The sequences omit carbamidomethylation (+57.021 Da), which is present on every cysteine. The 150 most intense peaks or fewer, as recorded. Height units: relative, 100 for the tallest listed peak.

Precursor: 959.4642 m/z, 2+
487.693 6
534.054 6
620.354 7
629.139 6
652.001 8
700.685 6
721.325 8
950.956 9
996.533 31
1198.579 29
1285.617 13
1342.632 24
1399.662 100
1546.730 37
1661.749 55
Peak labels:
y5 620.354
y9 996.533
y11 1198.579
y12 1285.617
y13 1342.632
y14 1399.662
y15 1546.730
y16 1661.749
precursor-NH3++ 950.956
Possible identities:
1) GKADFGGSSDGTAFNFLAR [very likely, 90%]
PTMs: none | Theoretical neutral mass: 1916.9017 Da | Precursor mass error: +6.3 ppm | Share of listed intensity explained: 88% | Cleavages seen: 8 of 18 | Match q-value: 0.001 | Order not fixed by the main ion series: G1-A3, S9-D10, G11-F14, N15-R19

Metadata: Sample origin: Arabidopsis thaliana. Sample details: strain: Col-0; time: 2.5 weeks growth; medium: soil, 16 hour photoperiod. The sample was digested using trypsin. Tandem mass spectra were obtained on Q Exactive.